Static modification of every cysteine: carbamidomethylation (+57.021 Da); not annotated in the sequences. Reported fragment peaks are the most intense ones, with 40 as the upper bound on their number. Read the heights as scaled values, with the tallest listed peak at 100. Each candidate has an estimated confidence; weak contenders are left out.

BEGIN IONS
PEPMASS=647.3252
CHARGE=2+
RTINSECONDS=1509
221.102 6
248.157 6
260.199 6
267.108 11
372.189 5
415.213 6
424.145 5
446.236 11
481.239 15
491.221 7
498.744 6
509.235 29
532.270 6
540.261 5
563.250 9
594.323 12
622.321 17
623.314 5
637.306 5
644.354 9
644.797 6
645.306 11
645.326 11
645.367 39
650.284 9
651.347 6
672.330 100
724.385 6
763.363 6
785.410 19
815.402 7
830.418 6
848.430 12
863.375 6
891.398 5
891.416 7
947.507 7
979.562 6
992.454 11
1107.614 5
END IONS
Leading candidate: LEEHIPESPSR, probability 0.75
Fragment matches:
- 672.330: y6
- 509.235: b4
- 785.410: y7
- 622.321: b5
- 481.239: a4
- 594.323: a5
- 446.236: y4
- 267.108: int(EH)
- 491.221: b4-H2O

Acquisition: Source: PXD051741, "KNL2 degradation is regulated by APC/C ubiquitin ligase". organism=Arabidopsis thaliana. Sample details: extract: IgG bead affinity purification, in-gel tryptic digest. Proteins were proteolysed with trypsin. Tandem mass spectra were obtained on maXis.